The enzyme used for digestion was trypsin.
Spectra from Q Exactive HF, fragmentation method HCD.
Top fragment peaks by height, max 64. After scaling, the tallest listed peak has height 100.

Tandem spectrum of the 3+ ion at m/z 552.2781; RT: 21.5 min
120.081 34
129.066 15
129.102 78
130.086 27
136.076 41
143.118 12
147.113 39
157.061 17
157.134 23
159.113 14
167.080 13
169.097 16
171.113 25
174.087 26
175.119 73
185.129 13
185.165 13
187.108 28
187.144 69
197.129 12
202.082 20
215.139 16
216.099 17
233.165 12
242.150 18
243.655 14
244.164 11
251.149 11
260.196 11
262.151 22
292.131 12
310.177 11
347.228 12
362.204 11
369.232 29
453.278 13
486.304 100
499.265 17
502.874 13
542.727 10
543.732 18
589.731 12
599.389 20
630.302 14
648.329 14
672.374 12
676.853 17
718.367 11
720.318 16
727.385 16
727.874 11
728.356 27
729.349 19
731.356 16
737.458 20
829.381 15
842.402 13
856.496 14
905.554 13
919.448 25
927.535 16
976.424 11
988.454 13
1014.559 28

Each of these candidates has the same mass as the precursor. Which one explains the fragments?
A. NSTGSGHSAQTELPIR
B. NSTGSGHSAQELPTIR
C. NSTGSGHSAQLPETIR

B, which is NSTGSGHSAQELPTIR.

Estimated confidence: high, 99%
Annotation:
174.087  a2
175.119  y1
202.082  b2
243.655  y4^2+
486.304  y4
499.265  y9-NH3^2+
599.389  y5
648.329  y12^2+
676.853  y13^2+
718.367  y14-H2O^2+
727.385  y14^2+
856.496  y7
927.535  y8
1014.559  y9